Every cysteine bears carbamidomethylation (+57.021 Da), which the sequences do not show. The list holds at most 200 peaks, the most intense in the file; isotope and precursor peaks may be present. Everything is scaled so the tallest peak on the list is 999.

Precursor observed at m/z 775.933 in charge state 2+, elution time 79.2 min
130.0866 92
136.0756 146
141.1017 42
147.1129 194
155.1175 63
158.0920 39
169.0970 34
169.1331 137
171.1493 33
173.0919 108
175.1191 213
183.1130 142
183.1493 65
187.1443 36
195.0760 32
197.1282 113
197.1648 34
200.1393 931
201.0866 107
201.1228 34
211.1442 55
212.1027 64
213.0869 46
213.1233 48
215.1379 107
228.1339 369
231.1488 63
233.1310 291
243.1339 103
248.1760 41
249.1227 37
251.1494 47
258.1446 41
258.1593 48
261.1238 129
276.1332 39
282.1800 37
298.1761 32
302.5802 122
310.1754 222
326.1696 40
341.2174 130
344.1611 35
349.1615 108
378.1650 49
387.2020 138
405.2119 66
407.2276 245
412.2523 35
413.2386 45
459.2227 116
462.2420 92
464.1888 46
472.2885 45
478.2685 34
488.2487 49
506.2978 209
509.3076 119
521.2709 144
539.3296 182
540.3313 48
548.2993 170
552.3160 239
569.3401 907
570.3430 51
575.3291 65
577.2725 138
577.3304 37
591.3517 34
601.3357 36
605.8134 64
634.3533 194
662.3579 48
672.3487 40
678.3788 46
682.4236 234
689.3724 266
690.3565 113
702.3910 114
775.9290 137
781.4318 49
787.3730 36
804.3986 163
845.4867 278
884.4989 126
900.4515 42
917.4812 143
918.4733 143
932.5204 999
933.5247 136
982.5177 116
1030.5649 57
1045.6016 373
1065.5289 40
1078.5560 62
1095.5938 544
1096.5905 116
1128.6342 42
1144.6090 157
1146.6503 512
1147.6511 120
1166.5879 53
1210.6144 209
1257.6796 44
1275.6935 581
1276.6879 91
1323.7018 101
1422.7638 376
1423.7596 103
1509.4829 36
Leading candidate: KFETLSYLPPLSR [99%]
Elemental formula: C73H115N17O20; Explained intensity: 41%; Species: Cajanus cajan; Observed mass: 1549.851 Da
Annotated peaks: immonium Y = 136.0756; y1-NH3+ = 158.0920; y1+ = 175.1191; a2+ = 248.1760; b2-H2O+ = 258.1593; internal-PLS = 298.1761; internal-FET = 378.1650; b3-H2O+ = 387.2020; b3+ = 405.2119; y4+ = 472.2885; b4-H2O+ = 488.2487; y5-NH3+ = 552.3160; y5+ = 569.3401; y5+ 13C = 570.3430; b5-H2O+ = 601.3357; y6+ = 682.4236; parent++ = 775.9290; y7+ = 845.4867; y8+ = 932.5204; y8+ 13C = 933.5247; b8+ = 982.5177; y9+ = 1045.6016; y10-H2O+ = 1128.6342; y10+ = 1146.6503; y10+ 13C = 1147.6511; y11-H2O+ = 1257.6796; y11+ = 1275.6935; y11+ 13C = 1276.6879; y12+ = 1422.7638; y12+ 13C = 1423.7596

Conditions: Sample from Cajanus cajan. Digestion: trypsin. Instrument: Q Exactive HF.